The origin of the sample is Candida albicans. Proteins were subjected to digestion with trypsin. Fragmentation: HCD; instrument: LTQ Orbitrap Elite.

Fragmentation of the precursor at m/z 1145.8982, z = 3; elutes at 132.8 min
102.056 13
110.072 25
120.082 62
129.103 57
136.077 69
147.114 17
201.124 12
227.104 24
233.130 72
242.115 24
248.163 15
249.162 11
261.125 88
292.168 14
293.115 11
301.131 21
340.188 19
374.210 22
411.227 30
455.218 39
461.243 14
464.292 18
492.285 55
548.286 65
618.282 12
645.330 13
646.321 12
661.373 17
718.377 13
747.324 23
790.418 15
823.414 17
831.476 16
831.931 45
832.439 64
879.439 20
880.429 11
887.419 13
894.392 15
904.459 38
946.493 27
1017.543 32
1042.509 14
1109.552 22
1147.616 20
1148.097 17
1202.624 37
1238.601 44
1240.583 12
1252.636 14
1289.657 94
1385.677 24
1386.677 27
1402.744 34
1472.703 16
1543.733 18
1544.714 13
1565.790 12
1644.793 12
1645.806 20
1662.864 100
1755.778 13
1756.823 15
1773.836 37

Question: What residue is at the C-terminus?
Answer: That is lysine (K).

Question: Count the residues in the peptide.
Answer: 29 residues in total.

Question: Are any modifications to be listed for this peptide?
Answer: No modification to report.

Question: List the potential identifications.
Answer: KYSLPELDYEFSATEPYISGQINEIHYTK
Chance of being right: 0.99

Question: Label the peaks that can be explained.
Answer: imm(E) at 102.06, imm(H) at 110.07, imm(F) at 120.08, y1-H2O at 129.10, imm(Y) at 136.08, y1 at 147.11, int. SL at 201.12, int. PE at 227.10, int. PY-CO at 233.13, y2 at 248.16, int. PY at 261.13, b2 at 292.17, int. YE at 293.12, int. HY at 301.13, int. LPE at 340.19, int. PYI at 374.21, y3 at 411.23, int. PELD at 455.22, int. YSLP at 461.24, a4 at 464.29, b4 at 492.29, y4 at 548.29, int. PELDY at 618.28, y11++ at 645.33, int. PYISGQ at 646.32, y5 at 661.37, b6 at 718.38, int. PELDYE at 747.32, y6 at 790.42, y14-NH3++ at 823.41, b7 at 831.48, y14++ at 831.93, y14++ iso1 at 832.44, b15++ at 887.42, y7 at 904.46, b8 at 946.49, y8 at 1017.54, b9 at 1109.55, y10 at 1202.62, b10 at 1238.60, y11 at 1289.66, b11 at 1385.68, b11 iso1 at 1386.68, y12 at 1402.74, b12 at 1472.70, b13 at 1543.73, b14 at 1644.79, b14 iso1 at 1645.81, y14 at 1662.86, b15-NH3 at 1756.82, b15 at 1773.84

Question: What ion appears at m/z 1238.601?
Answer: It is b10 at m/z 1238.601: the first 10 residues (KYSLPELDYE), charge 1+.

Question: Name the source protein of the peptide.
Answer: Superoxide dismutase [Mn], mitochondrial (SOD2, O13401), residues 35 to 63.

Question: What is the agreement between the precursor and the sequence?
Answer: m/z calculated: 1145.8925. Resulting error: +4.9 ppm.